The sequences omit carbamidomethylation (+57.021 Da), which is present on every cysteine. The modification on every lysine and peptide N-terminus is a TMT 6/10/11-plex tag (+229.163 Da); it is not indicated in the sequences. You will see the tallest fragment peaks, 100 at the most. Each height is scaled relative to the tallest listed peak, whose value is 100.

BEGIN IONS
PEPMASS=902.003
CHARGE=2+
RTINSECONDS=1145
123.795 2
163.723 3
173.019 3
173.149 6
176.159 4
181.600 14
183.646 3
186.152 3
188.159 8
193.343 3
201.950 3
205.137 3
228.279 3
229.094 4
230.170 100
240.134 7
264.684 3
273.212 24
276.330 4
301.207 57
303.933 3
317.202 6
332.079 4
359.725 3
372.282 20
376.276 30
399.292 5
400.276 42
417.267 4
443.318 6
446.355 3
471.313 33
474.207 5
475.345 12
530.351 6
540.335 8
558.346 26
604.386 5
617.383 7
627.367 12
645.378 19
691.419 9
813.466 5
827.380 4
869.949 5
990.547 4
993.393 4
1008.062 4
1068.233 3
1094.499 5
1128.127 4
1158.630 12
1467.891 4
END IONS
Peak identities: {"376.276": "y1+", "475.345": "y2+", "604.386": "y3+", "691.419": "y4+", "990.547": "y7+", "1158.630": "y9+", "301.207": "b1+", "400.276": "b2+", "471.313": "b3+", "558.346": "b4+", "645.378": "b5+", "813.466": "b7+", "540.335": "b4-H2O+", "627.367": "b5-H2O+", "273.212": "a1+", "372.282": "a2+", "443.318": "a3+", "530.351": "a4+", "617.383": "a5+", "229.094": "int. NN", "240.134": "int. PAA", "230.170": "cleaved tag"}
Top candidate: AVASSPAANNSEVK
Probability correct: 99%
Modifications: only the fixed ones | Molecular formula: C71[13C]8H133N19[15N]2O26 | Theoretical neutral mass: 1801.9940 Da | Backbone bonds with an ion: 10 of 13 | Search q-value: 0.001 | From protein: Calmodulin regulated spectrin-associated protein family, member 3 (Camsap3, A0A8I6AHT4) | Location: 580-593 | Protein's organism: Rattus norvegicus

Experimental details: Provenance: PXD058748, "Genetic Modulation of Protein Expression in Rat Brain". In terms of species, the sample is from Rattus norvegicus. Proteins were subjected to digestion with trypsin. Spectra were recorded on Orbitrap Fusion using HCD fragmentation.